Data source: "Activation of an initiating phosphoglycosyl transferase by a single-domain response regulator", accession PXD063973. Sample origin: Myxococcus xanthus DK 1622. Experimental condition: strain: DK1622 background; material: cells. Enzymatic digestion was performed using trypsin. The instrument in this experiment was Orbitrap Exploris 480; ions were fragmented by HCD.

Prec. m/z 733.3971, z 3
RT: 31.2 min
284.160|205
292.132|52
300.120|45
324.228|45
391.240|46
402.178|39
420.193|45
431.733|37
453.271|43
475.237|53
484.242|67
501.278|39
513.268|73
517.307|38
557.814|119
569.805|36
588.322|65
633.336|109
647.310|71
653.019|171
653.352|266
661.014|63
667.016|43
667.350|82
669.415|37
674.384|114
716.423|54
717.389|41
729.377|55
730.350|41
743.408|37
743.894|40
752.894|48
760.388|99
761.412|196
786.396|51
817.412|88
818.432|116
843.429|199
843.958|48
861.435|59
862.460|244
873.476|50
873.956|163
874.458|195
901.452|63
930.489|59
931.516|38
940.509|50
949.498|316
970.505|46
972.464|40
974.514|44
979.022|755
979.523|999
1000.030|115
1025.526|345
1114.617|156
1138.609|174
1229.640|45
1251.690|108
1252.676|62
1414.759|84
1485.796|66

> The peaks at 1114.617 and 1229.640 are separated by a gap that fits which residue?
The interval measures 115.023 and matches aspartate (D), residue mass 115.027.

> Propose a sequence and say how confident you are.
IQPLLEQFDPAKTAETLQR
Chance of being right: 99%

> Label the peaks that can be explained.
517.31,y4
717.39,y6
818.43,y7
1114.62,y10
557.81,y10 2+
1229.64,y11
752.89,y13 2+
817.41,y14 2+
873.96,y15 2+
930.49,y16 2+
979.02,y17 2+
653.02,y17 3+
1252.68,b11
743.89,y13-H2O 2+
970.51,y17-NH3 2+
324.23,PLL internal
453.27,PLLE internal
653.35,y17 3+ iso1
874.46,y15 2+ iso1
979.52,y17 2+ iso1
Further peaks fit a co-eluting peptide: VTTPDSLAYLIYTSGSTGKPK (3+, m/z 733.72): y7 674.38, y8 761.41, y9 862.46, y10 1025.53, y11 1138.61, y12 1251.69, y13 1414.76, y14 1485.80